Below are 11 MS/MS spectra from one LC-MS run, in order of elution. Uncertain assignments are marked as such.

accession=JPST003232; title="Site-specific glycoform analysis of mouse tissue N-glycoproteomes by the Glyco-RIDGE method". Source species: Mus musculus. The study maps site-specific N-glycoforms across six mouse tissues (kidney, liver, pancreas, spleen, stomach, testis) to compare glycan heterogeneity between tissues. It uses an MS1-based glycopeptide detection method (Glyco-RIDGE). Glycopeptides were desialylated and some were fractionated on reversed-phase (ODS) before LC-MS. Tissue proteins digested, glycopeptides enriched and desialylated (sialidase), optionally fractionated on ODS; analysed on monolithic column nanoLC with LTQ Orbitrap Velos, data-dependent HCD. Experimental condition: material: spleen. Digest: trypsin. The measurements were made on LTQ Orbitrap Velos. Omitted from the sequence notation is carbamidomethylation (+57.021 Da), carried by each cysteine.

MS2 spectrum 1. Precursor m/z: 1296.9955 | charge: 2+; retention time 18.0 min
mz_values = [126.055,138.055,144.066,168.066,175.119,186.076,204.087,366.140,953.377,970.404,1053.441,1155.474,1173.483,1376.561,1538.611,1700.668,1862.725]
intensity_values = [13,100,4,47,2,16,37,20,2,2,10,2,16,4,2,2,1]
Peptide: unidentified

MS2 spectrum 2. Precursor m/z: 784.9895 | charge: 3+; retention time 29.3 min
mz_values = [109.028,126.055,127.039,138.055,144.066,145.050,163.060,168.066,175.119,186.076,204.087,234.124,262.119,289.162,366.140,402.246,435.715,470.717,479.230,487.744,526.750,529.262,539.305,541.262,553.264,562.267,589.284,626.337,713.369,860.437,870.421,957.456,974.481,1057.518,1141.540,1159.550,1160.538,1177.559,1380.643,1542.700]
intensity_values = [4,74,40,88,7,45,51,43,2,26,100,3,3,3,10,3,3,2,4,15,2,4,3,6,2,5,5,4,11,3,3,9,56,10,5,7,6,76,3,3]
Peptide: N(HexNAc2Hex6)FSSHINR [highly likely]
Ion assignments: 138.055 (HexNAc fragment) | 144.066 (HexNAc fragment) | 168.066 (HexNAc-2H2O) | 175.119 (y1) | 186.076 (HexNAc-H2O) | 204.087 (HexNAc) | 234.124 (a2) | 262.119 (b2) | 289.162 (y2) | 366.140 (HexHexNAc) | 402.246 (y3) | 487.744 (Y0(2+)) | 539.305 (y4) | 589.284 (Y1(2+)) | 626.337 (y5) | 713.369 (y6) | 860.437 (y7) | 974.481 (Y0) | 1177.559 (Y1) | 1380.643 (Y2) | 1542.700 (Y3)

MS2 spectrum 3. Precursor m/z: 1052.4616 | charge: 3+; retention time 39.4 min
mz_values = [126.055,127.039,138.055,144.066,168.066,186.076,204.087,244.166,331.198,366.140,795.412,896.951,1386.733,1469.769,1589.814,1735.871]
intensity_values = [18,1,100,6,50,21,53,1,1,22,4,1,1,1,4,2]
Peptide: not identified

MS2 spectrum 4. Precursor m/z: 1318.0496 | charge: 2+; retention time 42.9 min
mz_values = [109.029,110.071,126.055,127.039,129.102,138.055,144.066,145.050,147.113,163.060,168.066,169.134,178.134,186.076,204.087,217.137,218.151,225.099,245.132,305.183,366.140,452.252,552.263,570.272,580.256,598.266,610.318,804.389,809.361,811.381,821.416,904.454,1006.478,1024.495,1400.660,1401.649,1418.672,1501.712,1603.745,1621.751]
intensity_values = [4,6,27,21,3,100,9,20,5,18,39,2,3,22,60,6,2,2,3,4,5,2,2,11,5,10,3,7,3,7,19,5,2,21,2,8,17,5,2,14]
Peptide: IMESHPN(HexNAc2Hex5)GTFSAK [highly likely]
Ion assignments: 110.071 (immonium H) | 129.102 (y1-H2O) | 138.055 (HexNAc fragment) | 144.066 (HexNAc fragment) | 147.113 (y1) | 168.066 (HexNAc-2H2O) | 186.076 (HexNAc-H2O) | 204.087 (HexNAc) | 217.137 (a2) | 218.151 (y2) | 225.099 (int(SH)) | 245.132 (b2) | 305.183 (y3) | 366.140 (HexHexNAc) | 452.252 (y4) | 570.272 (a5) | 580.256 (b5-H2O) | 598.266 (b5) | 610.318 (y6) | 804.389 (y8-NH3) | 809.361 (b7) | 811.381 (Y1(2+)) | 821.416 (y8) | 1418.672 (Y0) | 1621.751 (Y1)

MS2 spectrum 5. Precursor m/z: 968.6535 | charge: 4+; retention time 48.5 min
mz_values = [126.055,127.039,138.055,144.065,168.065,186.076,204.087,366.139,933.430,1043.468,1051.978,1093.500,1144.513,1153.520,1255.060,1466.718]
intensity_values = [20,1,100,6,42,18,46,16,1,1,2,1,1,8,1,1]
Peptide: no peptide assigned

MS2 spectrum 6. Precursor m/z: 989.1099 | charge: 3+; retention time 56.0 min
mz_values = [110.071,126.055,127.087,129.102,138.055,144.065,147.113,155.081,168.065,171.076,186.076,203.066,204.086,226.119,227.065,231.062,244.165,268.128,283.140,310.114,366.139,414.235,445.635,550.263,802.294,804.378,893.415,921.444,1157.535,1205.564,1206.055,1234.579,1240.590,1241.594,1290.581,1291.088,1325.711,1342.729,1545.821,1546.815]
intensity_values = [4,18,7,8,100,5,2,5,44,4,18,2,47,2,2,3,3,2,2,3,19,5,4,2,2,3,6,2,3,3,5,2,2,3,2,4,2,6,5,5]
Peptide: unidentified

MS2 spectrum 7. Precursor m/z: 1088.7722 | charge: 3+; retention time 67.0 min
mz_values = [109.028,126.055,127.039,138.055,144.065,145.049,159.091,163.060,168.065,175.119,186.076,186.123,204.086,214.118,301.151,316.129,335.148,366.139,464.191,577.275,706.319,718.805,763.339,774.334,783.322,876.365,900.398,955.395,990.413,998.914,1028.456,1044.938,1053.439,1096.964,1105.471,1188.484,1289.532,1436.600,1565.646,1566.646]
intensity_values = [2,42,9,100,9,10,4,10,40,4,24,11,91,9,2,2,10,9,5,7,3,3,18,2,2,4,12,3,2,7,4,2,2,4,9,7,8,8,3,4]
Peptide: no peptide assigned

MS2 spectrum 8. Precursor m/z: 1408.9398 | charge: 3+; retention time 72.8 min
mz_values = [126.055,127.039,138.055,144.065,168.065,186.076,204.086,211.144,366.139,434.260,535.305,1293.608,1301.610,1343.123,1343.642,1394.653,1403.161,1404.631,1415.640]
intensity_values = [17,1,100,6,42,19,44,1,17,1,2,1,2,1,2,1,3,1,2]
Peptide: no confident match

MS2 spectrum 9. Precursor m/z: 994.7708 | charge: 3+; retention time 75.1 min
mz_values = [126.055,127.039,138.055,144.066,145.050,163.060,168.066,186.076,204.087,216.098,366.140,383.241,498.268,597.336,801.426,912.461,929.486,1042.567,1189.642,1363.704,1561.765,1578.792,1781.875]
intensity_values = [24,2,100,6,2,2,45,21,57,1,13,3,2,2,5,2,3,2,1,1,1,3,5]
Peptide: TNSSFIQGFVDHVK carrying about 1404 Da of N-glycan of unsettled composition [highly likely]
Ion assignments: 138.055 (HexNAc fragment) | 144.066 (HexNAc fragment) | 168.066 (HexNAc-2H2O) | 186.076 (HexNAc-H2O) | 204.087 (HexNAc) | 216.098 (b2) | 366.140 (HexHexNAc) | 383.241 (y3) | 498.268 (y4) | 597.336 (y5) | 801.426 (y7) | 912.461 (y8-NH3) | 929.486 (y8) | 1042.567 (y9) | 1189.642 (y10) | 1363.704 (y12) | 1578.792 (Y0) | 1781.875 (Y1)

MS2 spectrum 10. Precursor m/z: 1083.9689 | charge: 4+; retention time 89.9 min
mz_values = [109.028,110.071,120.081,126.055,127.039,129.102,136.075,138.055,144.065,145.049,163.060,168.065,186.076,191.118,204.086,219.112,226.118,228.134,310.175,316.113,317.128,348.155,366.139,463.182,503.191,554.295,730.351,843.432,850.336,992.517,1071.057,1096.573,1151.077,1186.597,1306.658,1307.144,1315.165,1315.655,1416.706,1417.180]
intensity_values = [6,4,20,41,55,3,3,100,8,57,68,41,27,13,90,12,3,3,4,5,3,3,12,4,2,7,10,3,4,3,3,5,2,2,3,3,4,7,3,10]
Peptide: no confident match

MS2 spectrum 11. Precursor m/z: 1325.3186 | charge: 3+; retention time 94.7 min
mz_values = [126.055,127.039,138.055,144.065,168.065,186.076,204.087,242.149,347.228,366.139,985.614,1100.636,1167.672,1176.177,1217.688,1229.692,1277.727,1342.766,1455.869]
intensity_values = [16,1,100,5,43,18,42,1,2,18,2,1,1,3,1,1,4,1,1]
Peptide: LGALN(HexNAc4Hex5)NSLLLLEDRLQQLSLK [highly likely]
Ion assignments: 138.055 (HexNAc fragment) | 144.065 (HexNAc fragment) | 168.065 (HexNAc-2H2O) | 186.076 (HexNAc-H2O) | 204.087 (HexNAc) | 242.149 (b3) | 347.228 (y3) | 366.139 (HexHexNAc) | 985.614 (y8) | 1100.636 (y9) | 1176.177 (Y0(2+)) | 1229.692 (y10) | 1277.727 (Y1(2+)) | 1342.766 (y11)